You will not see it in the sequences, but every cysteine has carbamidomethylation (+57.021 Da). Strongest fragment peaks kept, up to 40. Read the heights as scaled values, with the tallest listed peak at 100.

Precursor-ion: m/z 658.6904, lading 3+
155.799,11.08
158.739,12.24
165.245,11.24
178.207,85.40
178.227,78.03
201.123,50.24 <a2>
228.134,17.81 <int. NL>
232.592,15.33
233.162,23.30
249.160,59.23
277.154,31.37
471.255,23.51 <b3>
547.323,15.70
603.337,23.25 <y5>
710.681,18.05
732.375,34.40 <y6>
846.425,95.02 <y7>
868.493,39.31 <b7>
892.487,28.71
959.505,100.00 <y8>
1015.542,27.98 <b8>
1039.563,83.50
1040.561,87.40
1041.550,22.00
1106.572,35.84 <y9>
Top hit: DLK(+114.04)LGNLFLNEDLEVK
Estimated confidence: 0.90
Mods: a diglycine remnant of ubiquitin on K3
Chemical formula: C88H144N22O29
Error: +1.2 ppm
Backbone bonds with an ion: 6 of 15
Neutral mass: 1973.049 Da
Order taken from the database: D1-K3, L4-L7, D12-K16

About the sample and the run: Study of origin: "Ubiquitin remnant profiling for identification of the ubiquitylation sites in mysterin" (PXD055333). The sample comes from Homo sapiens. The sample: strain: HEK293T; material: cells; genotype: mysterin RING finger mutant (H4014N) overexpression; extract: K-ε-GG ubiquitin remnant peptide enrichment. Proteolytic enzyme: trypsin. Instrument = Orbitrap Fusion Lumos; fragmentation = HCD.